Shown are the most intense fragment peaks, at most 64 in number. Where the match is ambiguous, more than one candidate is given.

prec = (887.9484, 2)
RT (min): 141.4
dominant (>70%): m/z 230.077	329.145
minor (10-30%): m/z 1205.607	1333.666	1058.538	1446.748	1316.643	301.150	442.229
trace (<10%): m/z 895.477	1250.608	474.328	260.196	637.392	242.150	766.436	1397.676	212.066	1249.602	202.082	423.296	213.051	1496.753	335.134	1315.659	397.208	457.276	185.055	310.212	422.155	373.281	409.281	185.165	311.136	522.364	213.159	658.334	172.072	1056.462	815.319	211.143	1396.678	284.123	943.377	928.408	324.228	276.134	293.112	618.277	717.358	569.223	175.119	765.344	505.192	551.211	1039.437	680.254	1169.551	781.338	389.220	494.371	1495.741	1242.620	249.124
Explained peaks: 260.196 [y2 +LK], 373.281 [y3 +I], 474.328 [y4 +T], 637.392 [y5 +Y], 766.436 [y6 +E], 895.477 [y7 +E], 1058.538 [y8 +Y], 1205.607 [y9 +F], 1333.666 [y10 +Q], 1446.748 [y11 +I], 230.077 [b2 +DN], 329.145 [b3 +V], 442.229 [b4 +I], 717.358 [b6 +QF], 1315.659 [y10-18], 1316.643 [y10-17], 658.334 [y10-18^2], 212.066 [b2-18], 213.051 [b2-17], 311.136 [b3-18], 202.082 [a2], 301.150 [a3], 185.165 [int. VI-28], 213.159 [int. VI], 242.150 [int. IQ], 276.134 [int. QF], 293.112 [int. YE], 389.220 [int. IQF], 422.155 [int. YEE], 569.223 [int. FYEE]
Proposed peptide: DNVIQFYEEYTILK
Confidence: almost certain
Other candidates: none found
Modifications: none | Molecular formula: C83H123N17O26 | Theoretical neutral mass: 1773.8825 Da | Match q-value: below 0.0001 | Precursor neutral mass: 1773.882 Da | Order not fixed by the main ion series: D1-N2, L13-K14
Likely interfering peptide: GNYAFGIAEQIVFPEIDYDKVDR, 3+, precursor 887.11. Ions: 172.072 [b2], 175.119 [y1], 335.134 [b3], 1249.602 [y10], 1396.678 [y11], 1495.741 [y12]

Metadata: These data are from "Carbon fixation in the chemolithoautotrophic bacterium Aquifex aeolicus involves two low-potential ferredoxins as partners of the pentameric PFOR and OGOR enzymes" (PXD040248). Sample source (organism): Aquifex aeolicus. The sample: strain: VF5; material: cells; medium: SME mineral medium with thiosulfate under H2/CO2; time: late exponential phase; extract: total protein extract (5% SDS), S-Trap digestion. The protease used was trypsin. The instrument in this experiment was Q Exactive; ions were fragmented by HCD.